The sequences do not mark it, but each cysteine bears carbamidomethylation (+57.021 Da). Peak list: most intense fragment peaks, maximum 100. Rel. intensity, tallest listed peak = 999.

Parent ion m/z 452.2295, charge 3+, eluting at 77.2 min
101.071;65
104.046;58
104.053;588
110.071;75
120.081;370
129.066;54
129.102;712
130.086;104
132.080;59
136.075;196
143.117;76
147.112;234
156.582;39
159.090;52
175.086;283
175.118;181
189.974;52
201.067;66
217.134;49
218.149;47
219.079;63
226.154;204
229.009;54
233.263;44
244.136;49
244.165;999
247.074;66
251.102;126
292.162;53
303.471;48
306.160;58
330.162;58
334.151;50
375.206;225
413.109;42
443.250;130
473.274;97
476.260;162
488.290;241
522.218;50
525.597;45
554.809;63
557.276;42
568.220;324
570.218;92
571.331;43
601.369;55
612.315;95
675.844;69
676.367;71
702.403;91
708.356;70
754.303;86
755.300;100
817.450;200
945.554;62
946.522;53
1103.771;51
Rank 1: MDYKDTLLMPK
Confidence: 99%
Modifications: none
Calculated mass: 1353.6672 Da
Explained intensity: 58%
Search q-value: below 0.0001
Protein match: Isoleucine--tRNA ligase (ileS, A0ABM5LW45)
Precursor neutral mass: 1353.667 Da
Order not fixed by the main ion series: D5-T6
Annotation: 147.112 -> y1 | 244.165 -> y2 | 375.206 -> y3 | 488.290 -> y4 | 601.369 -> y5 | 817.450 -> y7 | 945.554 -> y8 | 473.274 -> y8++ | 554.809 -> y9++ | 612.315 -> y10++ | 247.074 -> b2 | 754.303 -> b6 | 129.102 -> y1-H2O | 130.086 -> y1-NH3 | 226.154 -> y2-H2O | 219.079 -> a2 | 292.162 -> internal YK | 443.250 -> internal DTLL | 522.218 -> internal DYKD | 104.053 -> M immonium | 136.075 -> Y immonium

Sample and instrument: The analysed material came from Bacillus atrophaeus ATCC 9372. The protease used was trypsin. Instrument for these spectra: Q Exactive HF.